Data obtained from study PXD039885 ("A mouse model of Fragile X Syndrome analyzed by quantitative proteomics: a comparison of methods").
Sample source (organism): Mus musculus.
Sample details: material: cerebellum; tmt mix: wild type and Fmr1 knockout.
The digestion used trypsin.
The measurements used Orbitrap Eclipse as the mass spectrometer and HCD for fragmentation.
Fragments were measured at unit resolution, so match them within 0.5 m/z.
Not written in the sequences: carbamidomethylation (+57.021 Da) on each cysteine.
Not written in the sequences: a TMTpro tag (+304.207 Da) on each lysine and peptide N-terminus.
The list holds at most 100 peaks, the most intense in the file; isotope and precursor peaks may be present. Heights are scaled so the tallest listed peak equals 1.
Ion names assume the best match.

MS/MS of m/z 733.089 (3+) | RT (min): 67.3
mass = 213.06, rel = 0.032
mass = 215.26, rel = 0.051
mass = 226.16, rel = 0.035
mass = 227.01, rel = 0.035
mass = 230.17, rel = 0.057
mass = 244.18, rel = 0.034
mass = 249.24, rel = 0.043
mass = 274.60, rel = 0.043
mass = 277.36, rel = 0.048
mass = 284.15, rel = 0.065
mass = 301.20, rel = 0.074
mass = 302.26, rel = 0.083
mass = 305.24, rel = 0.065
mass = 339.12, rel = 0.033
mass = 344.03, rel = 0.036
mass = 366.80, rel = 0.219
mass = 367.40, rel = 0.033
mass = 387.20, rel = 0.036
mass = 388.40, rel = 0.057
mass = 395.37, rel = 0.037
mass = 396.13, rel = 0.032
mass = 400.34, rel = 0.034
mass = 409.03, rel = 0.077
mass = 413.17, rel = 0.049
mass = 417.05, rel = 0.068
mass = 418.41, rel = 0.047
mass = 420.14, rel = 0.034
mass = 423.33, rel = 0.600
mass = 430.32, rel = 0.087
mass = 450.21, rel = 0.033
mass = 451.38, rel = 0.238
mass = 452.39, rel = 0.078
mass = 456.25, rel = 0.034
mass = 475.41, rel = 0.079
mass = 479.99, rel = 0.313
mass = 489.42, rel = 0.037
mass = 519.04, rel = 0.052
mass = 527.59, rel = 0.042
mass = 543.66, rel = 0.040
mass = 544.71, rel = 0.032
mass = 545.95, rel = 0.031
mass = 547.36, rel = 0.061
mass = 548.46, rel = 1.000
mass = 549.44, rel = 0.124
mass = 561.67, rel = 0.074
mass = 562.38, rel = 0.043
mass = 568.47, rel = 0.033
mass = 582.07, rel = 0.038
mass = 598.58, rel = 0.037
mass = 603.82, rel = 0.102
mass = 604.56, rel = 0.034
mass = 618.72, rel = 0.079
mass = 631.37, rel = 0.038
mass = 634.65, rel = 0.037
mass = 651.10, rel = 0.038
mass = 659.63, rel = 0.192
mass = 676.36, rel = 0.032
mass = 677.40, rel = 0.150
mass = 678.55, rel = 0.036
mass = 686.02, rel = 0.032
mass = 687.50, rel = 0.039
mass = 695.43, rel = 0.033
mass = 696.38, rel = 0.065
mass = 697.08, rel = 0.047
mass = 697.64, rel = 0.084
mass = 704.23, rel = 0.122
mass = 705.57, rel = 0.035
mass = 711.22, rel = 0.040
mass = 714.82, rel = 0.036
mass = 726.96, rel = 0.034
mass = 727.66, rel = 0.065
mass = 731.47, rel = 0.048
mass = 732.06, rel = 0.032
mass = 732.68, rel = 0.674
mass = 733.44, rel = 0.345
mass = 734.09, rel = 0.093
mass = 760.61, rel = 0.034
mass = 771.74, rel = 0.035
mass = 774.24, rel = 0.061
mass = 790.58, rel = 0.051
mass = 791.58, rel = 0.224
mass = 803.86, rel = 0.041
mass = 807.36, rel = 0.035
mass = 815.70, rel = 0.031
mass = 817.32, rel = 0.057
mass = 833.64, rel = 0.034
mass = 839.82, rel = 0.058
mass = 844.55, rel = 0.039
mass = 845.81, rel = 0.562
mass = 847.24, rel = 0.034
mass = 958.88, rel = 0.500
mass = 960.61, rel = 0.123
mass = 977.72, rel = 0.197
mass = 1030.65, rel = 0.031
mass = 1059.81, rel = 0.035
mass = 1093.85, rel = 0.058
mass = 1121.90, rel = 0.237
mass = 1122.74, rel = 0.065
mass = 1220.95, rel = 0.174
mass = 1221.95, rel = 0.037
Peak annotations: y1 = 451.38 | y2 = 548.46 | y4 = 791.58 | y5 = 977.72 | b2 = 475.41 | b5 = 845.81 | b6 = 958.88 | b6++ = 479.99 | b7 = 1121.90 | b8 = 1220.95 | b9++ = 704.23 | y3-H2O = 659.63 | y5-NH3 = 960.61 | y1 M+1 = 452.39 | y2 M+1 = 549.44 | b7 M+1 = 1122.74 | b8 M+1 = 1221.95
Peptide call: GLQEILYVWNEPK
Match confidence: near certain
Modifications: only the fixed ones; Molecular formula: C91[13C]14H163N19[15N]4O27; Bond coverage: 8 of 12; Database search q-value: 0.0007; From protein: Endosome/lysosome-associated apoptosis and autophagy regulator family member 2 (Elapor2, Q3UZV7); Taxon: Mus musculus